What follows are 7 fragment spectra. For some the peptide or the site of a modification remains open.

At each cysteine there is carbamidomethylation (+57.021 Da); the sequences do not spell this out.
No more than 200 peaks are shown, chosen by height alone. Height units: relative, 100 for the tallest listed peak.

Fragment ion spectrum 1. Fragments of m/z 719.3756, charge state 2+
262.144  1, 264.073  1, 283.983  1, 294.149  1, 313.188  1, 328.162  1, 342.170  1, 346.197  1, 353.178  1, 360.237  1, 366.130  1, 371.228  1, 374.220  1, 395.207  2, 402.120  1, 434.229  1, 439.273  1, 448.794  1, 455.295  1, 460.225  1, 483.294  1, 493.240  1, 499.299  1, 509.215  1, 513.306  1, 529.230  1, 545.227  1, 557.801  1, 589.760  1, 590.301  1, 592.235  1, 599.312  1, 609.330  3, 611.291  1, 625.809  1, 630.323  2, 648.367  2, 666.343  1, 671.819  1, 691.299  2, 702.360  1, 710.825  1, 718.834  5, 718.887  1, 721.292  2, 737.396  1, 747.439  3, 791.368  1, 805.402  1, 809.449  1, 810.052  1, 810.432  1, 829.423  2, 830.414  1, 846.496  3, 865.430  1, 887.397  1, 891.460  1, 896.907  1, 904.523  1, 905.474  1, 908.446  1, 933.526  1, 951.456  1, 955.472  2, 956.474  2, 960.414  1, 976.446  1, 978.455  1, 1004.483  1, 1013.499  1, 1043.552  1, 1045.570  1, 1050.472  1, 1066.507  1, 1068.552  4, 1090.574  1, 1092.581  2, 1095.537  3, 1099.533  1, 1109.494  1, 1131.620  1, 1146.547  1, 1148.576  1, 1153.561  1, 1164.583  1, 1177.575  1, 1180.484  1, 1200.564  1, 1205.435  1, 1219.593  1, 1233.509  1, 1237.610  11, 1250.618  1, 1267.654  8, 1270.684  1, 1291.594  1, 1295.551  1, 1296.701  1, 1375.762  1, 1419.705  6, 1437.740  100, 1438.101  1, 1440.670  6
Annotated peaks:
| m/z | ion |
|---|---|
| 395.207 | y3 +GYR |
| 609.330 | y4 +K(+86.04) |
| 737.396 | y5 +Q |
| 955.472 | y7 +M(+15.99)A |
| 1068.552 | y8 +L |
| 1267.654 | y10 +AQ |
| 483.294 | b5 |
| 630.323 | b6 +M(+15.99) |
| 829.423 | b8 +AQ |
| 1043.552 | b9 +K(+86.04) |
| 590.301 | y9-NH3++ |
| 1250.618 | y10-NH3 |
| 625.809 | y10-NH3++ |
| 353.178 | b4-NH3 |
Interpretation: AVAQLM(+15.99)AQK(+86.04)GYR
Certainty: toss-up
Not ruled out: none

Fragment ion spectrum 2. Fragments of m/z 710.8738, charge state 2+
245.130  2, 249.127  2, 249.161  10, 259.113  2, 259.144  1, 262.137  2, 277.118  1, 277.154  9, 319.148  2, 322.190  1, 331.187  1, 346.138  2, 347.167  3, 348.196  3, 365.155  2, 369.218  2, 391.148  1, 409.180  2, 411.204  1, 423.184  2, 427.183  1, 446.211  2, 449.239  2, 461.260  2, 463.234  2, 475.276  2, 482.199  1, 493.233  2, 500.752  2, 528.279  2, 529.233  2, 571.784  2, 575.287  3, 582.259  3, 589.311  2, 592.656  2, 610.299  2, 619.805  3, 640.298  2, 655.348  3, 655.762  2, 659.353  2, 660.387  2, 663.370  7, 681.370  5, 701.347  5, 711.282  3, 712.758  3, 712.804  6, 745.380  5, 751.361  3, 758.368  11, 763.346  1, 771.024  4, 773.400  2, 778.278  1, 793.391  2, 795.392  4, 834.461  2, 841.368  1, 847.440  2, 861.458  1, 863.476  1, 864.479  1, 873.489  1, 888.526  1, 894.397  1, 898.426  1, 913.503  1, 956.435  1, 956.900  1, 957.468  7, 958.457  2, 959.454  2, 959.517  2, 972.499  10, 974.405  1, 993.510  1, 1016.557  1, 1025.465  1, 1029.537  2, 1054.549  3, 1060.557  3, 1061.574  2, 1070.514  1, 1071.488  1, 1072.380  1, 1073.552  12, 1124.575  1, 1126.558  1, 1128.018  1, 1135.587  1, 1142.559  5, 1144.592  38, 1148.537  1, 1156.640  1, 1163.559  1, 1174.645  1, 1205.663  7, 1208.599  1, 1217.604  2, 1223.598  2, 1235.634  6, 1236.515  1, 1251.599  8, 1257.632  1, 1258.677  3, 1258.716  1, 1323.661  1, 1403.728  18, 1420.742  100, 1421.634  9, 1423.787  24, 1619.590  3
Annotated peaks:
| m/z | ion |
|---|---|
| 758.368 | y6 |
| 972.499 | y7 +K(+86.04) |
| 1073.552 | y8 +T |
| 1144.592 | y9 +A |
| 277.154 | b2 +YI |
| 348.196 | b3 +A |
| 449.239 | b4 +T |
| 663.370 | b5 +K(+86.04) |
| 1054.549 | b8 +YDL |
| 1217.604 | b9 +Y |
| 528.279 | y8-H2O++ |
| 1126.558 | y9-H2O |
| 259.144 | b2-H2O |
| 249.161 | a2 |
| 1420.742 | parent |
Interpretation: YIATK(+86.04)YDLYGK
Certainty: very likely
Not ruled out: none
Elemental formula: C68H101N13O20
Precursor mass error: +3.1 ppm

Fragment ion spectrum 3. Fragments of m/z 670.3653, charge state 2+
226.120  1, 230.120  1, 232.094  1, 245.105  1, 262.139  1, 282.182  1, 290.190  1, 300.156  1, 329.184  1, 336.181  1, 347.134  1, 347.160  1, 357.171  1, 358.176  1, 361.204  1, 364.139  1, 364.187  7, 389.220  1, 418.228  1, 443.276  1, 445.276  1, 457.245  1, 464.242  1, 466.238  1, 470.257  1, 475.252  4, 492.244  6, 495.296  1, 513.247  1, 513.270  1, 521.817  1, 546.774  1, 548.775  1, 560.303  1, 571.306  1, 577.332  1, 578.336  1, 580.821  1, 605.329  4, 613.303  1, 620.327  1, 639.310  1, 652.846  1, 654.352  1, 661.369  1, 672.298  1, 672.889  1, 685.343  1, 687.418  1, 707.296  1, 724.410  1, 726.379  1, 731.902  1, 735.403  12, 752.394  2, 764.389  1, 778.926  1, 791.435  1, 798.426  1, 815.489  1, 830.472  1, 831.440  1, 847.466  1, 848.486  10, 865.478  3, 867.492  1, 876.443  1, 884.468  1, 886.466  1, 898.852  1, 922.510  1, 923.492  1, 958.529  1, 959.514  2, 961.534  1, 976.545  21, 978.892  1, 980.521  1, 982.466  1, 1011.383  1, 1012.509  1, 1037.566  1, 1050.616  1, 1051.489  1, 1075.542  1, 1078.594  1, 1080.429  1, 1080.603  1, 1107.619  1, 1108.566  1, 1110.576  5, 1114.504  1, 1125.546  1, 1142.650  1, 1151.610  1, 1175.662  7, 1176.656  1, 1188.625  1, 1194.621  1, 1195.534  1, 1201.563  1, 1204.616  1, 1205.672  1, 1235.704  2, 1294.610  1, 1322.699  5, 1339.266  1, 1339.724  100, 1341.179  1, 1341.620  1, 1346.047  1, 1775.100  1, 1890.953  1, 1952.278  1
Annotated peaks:
| m/z | ion |
|---|---|
| 262.139 | y2 +DK |
| 361.204 | y3 +V |
| 418.228 | y4 +G |
| 475.252 | y5 +G |
| 735.403 | y7 +FL |
| 848.486 | y8 +I |
| 976.545 | y9 +Q |
| 364.187 | b2 +YK(+72.02) |
| 492.244 | b3 +Q |
| 605.329 | b4 +I |
| 752.394 | b5 +F |
| 865.478 | b6 +L |
| 922.510 | b7 +G |
| 1078.594 | b9 +GV |
| 571.306 | y6-NH3 |
| 830.472 | y8-H2O |
| 958.529 | y9-H2O |
| 959.514 | y9-NH3 |
| 347.160 | b2-NH3 |
| 847.466 | b6-H2O |
| 577.332 | a4 |
| 1339.724 | parent |
| 389.220 | int QIF |
Interpretation: YK(+72.02)QIFLGGVDK
Certainty: very likely
Not ruled out: none
Elemental formula: C63H98N14O18
Precursor mass error: -1.7 ppm

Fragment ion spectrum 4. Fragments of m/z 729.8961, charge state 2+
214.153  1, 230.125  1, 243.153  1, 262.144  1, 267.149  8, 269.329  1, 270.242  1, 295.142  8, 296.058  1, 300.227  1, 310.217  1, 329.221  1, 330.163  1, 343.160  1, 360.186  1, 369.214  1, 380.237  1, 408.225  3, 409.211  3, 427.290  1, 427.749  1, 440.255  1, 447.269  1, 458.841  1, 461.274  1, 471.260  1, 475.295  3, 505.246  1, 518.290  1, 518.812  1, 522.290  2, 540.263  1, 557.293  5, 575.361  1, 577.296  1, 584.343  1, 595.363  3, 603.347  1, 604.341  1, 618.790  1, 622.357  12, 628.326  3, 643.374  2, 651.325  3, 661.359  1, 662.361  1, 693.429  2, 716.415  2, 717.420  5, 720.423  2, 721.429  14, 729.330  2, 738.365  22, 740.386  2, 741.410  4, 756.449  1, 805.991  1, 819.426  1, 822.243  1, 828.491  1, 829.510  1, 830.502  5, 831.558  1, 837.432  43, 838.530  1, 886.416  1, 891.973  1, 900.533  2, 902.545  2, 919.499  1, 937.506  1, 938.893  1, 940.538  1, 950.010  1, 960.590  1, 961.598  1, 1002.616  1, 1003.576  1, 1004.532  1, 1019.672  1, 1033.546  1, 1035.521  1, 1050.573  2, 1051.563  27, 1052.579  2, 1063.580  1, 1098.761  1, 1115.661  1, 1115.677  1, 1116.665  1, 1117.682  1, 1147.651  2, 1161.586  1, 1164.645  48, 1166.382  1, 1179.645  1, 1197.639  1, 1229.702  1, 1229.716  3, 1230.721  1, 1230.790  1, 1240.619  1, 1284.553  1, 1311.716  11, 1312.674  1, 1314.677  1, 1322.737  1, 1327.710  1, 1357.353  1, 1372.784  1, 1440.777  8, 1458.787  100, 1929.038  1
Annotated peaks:
| m/z | ion |
|---|---|
| 409.211 | y3 +FDK |
| 522.290 | y4 +L |
| 651.325 | y5 +E |
| 738.365 | y6 +S |
| 837.432 | y7 +V |
| 1051.563 | y8 +K(+86.04) |
| 1164.645 | y9 +L |
| 1311.716 | y10 +F |
| 295.142 | b2 +FF |
| 408.225 | b3 +L |
| 622.357 | b4 +K(+86.04) |
| 721.429 | b5 +V |
| 937.506 | b7 +SE |
| 1050.573 | b8 +L |
| 1197.639 | b9 +F |
| 1312.674 | b10 +D |
| 819.426 | y7-H2O |
| 604.341 | b4-H2O |
| 919.499 | b7-H2O |
| 1033.546 | b8-NH3 |
| 1179.645 | b9-H2O |
| 267.149 | a2 |
| 380.237 | a3 |
| 693.429 | a5 |
| 1458.787 | parent |
| 330.163 | int SEL |
| 427.290 | int LK(+86.04)V |
Interpretation: FFLK(+86.04)VSELFDK
Certainty: very likely
Not ruled out: none
Elemental formula: C72H107N13O19
Precursor mass error: -2.0 ppm

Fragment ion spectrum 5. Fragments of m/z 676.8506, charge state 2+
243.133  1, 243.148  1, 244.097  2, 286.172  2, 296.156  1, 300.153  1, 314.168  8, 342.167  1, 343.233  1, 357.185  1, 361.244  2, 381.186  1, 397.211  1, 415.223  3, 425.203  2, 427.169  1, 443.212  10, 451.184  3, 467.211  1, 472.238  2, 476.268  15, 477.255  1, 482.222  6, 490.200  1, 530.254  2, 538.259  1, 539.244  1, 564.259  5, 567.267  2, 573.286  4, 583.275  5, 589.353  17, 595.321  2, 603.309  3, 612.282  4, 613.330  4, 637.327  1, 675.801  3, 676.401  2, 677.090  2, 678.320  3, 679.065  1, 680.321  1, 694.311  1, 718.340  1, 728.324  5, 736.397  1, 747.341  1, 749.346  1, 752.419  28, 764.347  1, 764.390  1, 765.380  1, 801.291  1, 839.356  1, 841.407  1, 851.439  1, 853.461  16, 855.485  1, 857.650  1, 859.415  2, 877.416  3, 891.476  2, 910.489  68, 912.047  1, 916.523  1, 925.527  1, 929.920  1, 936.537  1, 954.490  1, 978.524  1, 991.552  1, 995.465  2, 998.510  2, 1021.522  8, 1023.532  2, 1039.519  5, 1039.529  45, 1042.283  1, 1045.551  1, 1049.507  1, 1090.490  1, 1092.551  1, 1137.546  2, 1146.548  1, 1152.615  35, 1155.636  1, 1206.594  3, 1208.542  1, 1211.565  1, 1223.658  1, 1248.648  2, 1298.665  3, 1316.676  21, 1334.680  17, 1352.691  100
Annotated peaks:
| m/z | ion |
|---|---|
| 361.244 | y2 +K(+86.04)K |
| 476.268 | y3 +D |
| 589.353 | y4 +I |
| 752.419 | y5 +Y |
| 853.461 | y6 +T |
| 910.489 | y7 +G |
| 1039.529 | y8 +E |
| 1152.615 | y9 +I |
| 1223.658 | y10 +A |
| 314.168 | b3 +EAI |
| 443.212 | b4 +E |
| 764.347 | b7 +GTY |
| 877.416 | b8 +I |
| 1206.594 | b10 +DK(+86.04) |
| 343.233 | y2-H2O |
| 1021.522 | y8-H2O |
| 296.156 | b3-H2O |
| 425.203 | b4-H2O |
| 482.222 | b5-H2O |
| 583.275 | b6-H2O |
| 859.415 | b8-H2O |
| 286.172 | a3 |
| 1352.691 | parent |
| 243.133 | int IE |
| 300.153 | int IEG |
| 451.184 | int EGTY |
Interpretation: EAIEGTYIDK(+86.04)K
Certainty: very likely
Not ruled out: none
Elemental formula: C60H97N13O22
Precursor mass error: -0.3 ppm

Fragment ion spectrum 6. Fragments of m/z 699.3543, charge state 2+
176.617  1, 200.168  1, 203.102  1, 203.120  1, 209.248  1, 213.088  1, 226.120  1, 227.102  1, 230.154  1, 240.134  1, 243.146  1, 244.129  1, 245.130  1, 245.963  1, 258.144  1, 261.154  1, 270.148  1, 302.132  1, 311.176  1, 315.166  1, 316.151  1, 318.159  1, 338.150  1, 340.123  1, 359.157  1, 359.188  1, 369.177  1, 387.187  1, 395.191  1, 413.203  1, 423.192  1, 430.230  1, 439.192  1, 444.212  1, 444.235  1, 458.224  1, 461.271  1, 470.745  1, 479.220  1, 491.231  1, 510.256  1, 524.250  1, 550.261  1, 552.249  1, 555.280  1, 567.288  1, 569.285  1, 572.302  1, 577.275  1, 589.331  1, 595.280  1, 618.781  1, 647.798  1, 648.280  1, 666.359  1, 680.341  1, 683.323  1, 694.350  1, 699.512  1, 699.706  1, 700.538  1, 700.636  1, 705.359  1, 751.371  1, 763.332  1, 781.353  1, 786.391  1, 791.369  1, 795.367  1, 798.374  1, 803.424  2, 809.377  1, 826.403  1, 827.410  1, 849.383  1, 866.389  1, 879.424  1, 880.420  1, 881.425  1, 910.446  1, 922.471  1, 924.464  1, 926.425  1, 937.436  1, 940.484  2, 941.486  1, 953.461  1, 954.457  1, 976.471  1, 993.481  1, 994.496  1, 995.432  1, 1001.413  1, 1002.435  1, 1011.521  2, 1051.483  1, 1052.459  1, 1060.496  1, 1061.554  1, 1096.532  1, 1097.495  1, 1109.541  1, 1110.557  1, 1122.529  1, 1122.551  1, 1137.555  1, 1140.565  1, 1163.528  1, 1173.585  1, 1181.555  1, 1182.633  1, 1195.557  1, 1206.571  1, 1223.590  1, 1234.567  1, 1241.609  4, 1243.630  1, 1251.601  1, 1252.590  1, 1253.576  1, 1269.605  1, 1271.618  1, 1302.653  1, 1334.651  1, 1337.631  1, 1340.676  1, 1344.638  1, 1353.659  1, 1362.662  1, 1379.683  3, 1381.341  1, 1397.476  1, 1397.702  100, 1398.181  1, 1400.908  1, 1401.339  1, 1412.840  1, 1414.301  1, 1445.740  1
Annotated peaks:
| m/z | ion |
|---|---|
| 261.154 | y2 +NK |
| 461.271 | y3 +K(+72.02) |
| 589.331 | y4 +Q |
| 803.424 | y6 +VD |
| 940.484 | y7 +H |
| 470.745 | y7++ |
| 1011.521 | y8 +A |
| 1140.565 | y9 +E |
| 1241.609 | y10 +T |
| 1340.676 | y11 +V |
| 258.144 | b3 +GVT |
| 387.187 | b4 +E |
| 458.224 | b5 +A |
| 595.280 | b6 +H |
| 694.350 | b7 +V |
| 809.377 | b8 +D |
| 937.436 | b9 +Q |
| 1137.555 | b10 +K(+72.02) |
| 569.285 | b10++ |
| 1251.601 | b11 +N |
| 243.146 | y2-H2O |
| 244.129 | y2-NH3 |
| 572.302 | y4-NH3 |
| 786.391 | y6-NH3 |
| 922.471 | y7-H2O |
| 994.496 | y8-NH3 |
| 1122.551 | y9-H2O |
| 1223.590 | y10-H2O |
| 240.134 | b3-H2O |
| 369.177 | b4-H2O |
| 577.275 | b6-H2O |
| 791.369 | b8-H2O |
| 1234.567 | b11-NH3 |
| 230.154 | a3 |
| 430.230 | a5 |
| 567.288 | a6 |
| 666.359 | a7 |
| 1397.702 | parent |
| 941.486 | y7 isotope |
Interpretation: GVTEAHVDQK(+72.02)NK
Certainty: toss-up
Not ruled out: none

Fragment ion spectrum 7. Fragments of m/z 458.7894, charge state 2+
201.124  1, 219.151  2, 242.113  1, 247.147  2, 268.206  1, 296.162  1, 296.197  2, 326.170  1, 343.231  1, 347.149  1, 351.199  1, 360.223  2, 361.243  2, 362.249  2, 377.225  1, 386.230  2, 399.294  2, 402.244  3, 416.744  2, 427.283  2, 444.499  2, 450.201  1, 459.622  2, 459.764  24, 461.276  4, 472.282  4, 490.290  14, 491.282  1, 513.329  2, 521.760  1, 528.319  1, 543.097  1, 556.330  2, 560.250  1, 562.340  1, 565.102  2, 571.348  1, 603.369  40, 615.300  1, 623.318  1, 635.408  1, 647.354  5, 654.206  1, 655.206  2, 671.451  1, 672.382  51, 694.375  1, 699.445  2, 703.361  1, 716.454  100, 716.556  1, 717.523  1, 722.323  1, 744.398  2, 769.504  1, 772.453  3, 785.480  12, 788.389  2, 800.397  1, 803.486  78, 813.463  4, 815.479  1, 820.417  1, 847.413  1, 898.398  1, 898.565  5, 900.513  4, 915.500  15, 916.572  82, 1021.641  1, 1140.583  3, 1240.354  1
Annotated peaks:
| m/z | ion |
|---|---|
| 361.243 | y2 +K(+86.04)K |
| 490.290 | y3 +E |
| 603.369 | y4 +L |
| 716.454 | y5 +L |
| 803.486 | y6 +S |
| 402.244 | y6++ |
| 201.124 | b2 +LS |
| 427.283 | b4 +LL |
| 556.330 | b5 +E |
| 343.231 | y2-H2O |
| 472.282 | y3-H2O |
| 785.480 | y6-H2O |
| 296.197 | b3-H2O |
| 377.225 | b6-NH3++ |
| 399.294 | a4 |
| 916.572 | parent |
Interpretation: LSLLEK(+86.04)K
Certainty: very likely
Not ruled out: LSLLEKK(+86.04) [long shot]
Localization is not certain.
Elemental formula: C42H77N9O13
Precursor mass error: +0.2 ppm

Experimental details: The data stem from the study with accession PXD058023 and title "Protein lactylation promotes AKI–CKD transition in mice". Organism of origin: Mus musculus. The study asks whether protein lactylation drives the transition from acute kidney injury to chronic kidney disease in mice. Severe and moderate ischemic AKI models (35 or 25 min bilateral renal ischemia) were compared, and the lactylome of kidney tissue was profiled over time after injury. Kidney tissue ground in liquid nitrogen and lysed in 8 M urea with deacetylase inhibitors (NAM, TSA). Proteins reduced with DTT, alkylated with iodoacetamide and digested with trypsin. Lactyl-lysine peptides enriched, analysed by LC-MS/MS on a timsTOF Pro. The digesting enzyme was trypsin. The instrument used was timsTOF Pro. Multiply charged fragments may be listed at their singly charged m/z, since the data were charge-deconvoluted.